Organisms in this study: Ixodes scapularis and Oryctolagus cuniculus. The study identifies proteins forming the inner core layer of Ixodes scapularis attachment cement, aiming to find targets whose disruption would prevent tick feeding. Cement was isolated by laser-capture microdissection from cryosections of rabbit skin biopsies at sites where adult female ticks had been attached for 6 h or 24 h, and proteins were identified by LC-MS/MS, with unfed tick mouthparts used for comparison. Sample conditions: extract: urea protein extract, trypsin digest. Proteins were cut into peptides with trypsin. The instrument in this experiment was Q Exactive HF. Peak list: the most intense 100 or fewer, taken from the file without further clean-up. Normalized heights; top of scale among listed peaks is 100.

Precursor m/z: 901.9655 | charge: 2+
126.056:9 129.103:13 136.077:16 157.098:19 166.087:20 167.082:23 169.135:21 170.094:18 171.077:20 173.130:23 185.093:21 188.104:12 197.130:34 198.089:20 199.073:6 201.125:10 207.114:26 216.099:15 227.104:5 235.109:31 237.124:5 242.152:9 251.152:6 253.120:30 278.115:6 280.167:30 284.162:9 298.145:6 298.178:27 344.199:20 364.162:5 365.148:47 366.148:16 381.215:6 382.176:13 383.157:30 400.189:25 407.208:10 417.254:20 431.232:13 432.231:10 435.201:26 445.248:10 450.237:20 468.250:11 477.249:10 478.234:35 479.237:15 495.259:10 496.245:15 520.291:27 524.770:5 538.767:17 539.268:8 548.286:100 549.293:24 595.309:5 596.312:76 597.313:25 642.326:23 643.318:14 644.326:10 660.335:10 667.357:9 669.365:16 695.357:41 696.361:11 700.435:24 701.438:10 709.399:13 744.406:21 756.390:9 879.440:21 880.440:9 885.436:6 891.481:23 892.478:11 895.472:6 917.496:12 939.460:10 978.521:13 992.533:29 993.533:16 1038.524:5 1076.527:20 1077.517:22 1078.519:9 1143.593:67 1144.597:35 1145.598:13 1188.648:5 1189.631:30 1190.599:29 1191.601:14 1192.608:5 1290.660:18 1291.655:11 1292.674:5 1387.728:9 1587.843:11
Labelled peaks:
mz,ion
166.087,y_1
253.120,y_2
596.312,y_5
709.399,y_6
917.496,y_8
1143.593,y_10
1290.660,y_11
1587.843,y_14
216.099,b_2
400.189,b_4
660.335,b_6
235.109,y_2-18
198.089,b_2-18
199.073,b_2-17
382.176,b_4-18
383.157,b_4-17
495.259,b_5-18
496.245,b_5-17
642.326,b_6-18
643.318,b_6-17
939.460,b_9-18
1076.527,b_10-18
1077.517,b_10-17
538.767,b_10-18^2
1190.599,b_11-17
595.309,b_11-18^2
188.104,a_2
280.167,PSL-18 internal
298.178,PSL internal
344.199,PVF internal
431.232,PVFS internal
435.201,PEAH internal
445.248,PSLF internal
548.286,PEAHI internal
539.268,b_10-18^2 iso1
549.293,PEAHI internal iso1
597.313,y_5 iso1
644.326,b_6-17 iso1
1078.519,b_10-17 iso1
1144.597,y_10 iso1
1145.598,y_10 iso2
1191.601,b_11-17 iso1
1192.608,b_11-17 iso2
1291.655,y_11 iso1
Ranked matches:
1. QSPSLFPEAHIPVFSF (very high, 99%)
Elemental formula: C87H123N19O23 | Precursor mass error: +6.9 ppm | Intensity explained: 52% | Backbone bonds with an ion: 9 of 15 | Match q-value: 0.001 | Species: Ixodes scapularis | Precursor neutral mass: 1801.916 Da | Peptide ends: one end was not made by the enzyme